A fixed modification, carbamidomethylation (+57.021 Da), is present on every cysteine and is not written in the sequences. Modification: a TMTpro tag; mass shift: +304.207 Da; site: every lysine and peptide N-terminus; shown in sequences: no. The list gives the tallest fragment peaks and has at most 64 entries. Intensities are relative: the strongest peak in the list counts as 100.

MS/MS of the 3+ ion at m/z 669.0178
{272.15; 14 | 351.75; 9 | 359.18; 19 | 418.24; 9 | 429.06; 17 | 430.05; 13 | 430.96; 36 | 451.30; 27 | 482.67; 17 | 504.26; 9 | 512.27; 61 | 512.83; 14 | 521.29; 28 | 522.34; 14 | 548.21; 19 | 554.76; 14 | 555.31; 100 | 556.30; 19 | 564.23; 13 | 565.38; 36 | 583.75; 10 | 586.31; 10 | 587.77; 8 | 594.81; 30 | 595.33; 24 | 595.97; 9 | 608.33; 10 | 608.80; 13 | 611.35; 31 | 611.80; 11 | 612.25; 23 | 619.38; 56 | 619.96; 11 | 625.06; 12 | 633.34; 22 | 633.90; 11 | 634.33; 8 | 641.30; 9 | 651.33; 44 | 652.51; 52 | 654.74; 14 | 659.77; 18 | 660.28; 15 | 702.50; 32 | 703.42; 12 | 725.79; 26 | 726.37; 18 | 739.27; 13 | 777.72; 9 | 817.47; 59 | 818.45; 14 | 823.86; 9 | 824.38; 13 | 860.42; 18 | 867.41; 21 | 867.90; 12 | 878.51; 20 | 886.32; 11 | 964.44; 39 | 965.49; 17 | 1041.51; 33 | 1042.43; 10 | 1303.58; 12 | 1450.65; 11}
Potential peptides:
1. LFPDTYFDFPVSPR (firm, 99%)
Modifications: only the fixed ones; Formula: C91[13C]7H138N18[15N]2O25; Precursor error: -0.1 ppm; Share of listed intensity explained: 49%; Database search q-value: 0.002; Organism: Streptomyces formicae; Neutral mass: 2004.032 Da; Order not fixed by the main ion series: P3-T5, P10-V11, P13-R14
Assignments:
y2	272.15
y6 2+	351.75
y3	359.18
b1	418.24
y8 2+	482.67
y5	555.31
y5 isotope	556.30
y9 2+	564.23
b2	565.38
b7 2+	594.81
b8 2+	652.51
y6	702.50
y6 isotope	703.42
b9 2+	725.79
y7	817.47
y7 isotope	818.45
b11 2+	824.38
b5-H2O	860.42
b12 2+	867.41
b5	878.51
y8	964.44
y8 isotope	965.49
b6	1041.51
b6 isotope	1042.43
b8	1303.58
b9	1450.65

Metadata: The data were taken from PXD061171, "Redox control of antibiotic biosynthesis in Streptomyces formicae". Source organism: Streptomyces formicae. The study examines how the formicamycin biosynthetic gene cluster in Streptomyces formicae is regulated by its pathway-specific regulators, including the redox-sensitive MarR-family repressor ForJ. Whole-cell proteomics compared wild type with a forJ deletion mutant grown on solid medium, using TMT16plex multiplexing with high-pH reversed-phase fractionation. Recorded for this sample: material: whole-cell biomass; medium: SFM agar; time: 5 days growth. The digestion used trypsin. Setup: Orbitrap Eclipse, CID. The fragment scans are low resolution (about ±0.5 m/z).